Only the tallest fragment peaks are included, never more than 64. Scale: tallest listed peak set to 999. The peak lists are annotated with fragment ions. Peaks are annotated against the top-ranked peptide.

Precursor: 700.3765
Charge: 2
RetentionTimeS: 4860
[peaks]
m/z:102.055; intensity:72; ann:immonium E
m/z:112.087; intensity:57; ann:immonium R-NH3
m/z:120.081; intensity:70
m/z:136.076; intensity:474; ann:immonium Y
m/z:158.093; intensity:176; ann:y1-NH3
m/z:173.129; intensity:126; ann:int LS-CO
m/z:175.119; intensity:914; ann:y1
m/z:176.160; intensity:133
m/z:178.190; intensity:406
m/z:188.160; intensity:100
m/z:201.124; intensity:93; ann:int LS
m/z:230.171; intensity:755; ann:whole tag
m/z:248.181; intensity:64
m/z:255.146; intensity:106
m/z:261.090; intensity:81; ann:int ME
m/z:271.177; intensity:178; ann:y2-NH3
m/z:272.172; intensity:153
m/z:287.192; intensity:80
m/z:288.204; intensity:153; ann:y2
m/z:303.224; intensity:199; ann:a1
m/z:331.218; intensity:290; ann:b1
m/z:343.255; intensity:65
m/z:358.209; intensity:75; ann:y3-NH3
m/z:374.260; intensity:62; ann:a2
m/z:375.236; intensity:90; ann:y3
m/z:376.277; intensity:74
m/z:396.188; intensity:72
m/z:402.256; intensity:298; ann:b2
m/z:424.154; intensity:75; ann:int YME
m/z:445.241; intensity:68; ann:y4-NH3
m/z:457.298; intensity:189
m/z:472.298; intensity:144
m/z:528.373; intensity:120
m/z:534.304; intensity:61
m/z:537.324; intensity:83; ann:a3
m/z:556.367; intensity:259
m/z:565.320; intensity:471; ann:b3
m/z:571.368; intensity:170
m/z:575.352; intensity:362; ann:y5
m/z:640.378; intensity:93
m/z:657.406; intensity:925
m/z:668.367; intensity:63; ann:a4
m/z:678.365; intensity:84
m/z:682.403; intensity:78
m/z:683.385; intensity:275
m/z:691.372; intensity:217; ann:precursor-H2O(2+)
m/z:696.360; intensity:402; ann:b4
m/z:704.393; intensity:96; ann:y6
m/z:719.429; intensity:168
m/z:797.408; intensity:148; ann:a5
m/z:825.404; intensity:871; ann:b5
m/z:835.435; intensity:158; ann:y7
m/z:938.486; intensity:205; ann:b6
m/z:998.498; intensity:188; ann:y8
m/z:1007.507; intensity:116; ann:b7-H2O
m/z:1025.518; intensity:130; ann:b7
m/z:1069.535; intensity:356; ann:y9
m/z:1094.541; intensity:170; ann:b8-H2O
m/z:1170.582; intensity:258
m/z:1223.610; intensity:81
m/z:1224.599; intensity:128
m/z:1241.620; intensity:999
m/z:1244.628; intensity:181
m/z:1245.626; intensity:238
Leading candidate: [TMT6plex]-TAYMELSSLR (confidence 0.99)
Modifications: a TMT 6/10/11-plex tag on the N-terminus; Monoisotopic mass: 1398.7380 Da; Backbone bonds with an ion: 9 of 9; Measured neutral mass: 1398.738 Da; Specificity: one end was not made by the enzyme; Order not shown by the fragments: none

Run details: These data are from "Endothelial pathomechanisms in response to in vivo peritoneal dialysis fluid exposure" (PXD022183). Sample: Homo sapiens. Proteins were proteolysed with trypsin. Tandem mass spectra were obtained on Q Exactive by means of HCD fragmentation.